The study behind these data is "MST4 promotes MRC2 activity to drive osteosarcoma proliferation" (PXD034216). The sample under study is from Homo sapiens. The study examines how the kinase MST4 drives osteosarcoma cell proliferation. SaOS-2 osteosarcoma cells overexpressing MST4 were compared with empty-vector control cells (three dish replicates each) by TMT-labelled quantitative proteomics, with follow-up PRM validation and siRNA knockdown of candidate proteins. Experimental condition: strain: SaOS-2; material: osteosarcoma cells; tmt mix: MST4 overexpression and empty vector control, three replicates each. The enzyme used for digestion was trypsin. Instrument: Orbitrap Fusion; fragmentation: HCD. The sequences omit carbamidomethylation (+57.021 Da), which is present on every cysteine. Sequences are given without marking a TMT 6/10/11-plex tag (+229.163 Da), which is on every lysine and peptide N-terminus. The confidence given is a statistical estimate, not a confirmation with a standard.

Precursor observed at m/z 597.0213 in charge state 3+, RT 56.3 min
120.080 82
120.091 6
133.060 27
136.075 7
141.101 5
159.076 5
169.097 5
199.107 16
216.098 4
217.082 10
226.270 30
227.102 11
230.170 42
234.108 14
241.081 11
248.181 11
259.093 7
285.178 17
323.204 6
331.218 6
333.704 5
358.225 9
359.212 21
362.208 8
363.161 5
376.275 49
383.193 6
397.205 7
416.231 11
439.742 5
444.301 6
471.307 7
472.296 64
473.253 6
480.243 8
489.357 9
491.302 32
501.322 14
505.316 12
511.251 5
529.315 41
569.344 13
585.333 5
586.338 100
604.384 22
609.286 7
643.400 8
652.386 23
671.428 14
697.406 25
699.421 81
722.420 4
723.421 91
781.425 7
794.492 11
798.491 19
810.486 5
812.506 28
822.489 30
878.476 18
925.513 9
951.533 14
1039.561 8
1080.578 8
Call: ELNIVLPEFEK
Certainty: very high, 99%
Modified residues: only the fixed ones | Chemical formula: C78[13C]8H139N15[15N]2O23 | Precursor error: -1.0 ppm | Matched intensity: 48% | Species: Homo sapiens | Neutral mass: 1788.042 Da | Residues whose order the peaks leave open: none
Assignments: 376.275 = y(1) +K, 505.316 = y(2) +E, 652.386 = y(3) +F, 781.425 = y(4) +E, 878.476 = y(5) +P, 439.742 = y(5)(2+), 359.212 = b(1) +E, 472.296 = b(2) +L, 586.338 = b(3) +N, 699.421 = b(4) +I, 798.491 = b(5) +V, 331.218 = a(1), 444.301 = a(2), 671.428 = a(4), 199.107 = PE-28 internal, 227.102 = PE internal, 120.080 = immonium F, 230.170 = whole tag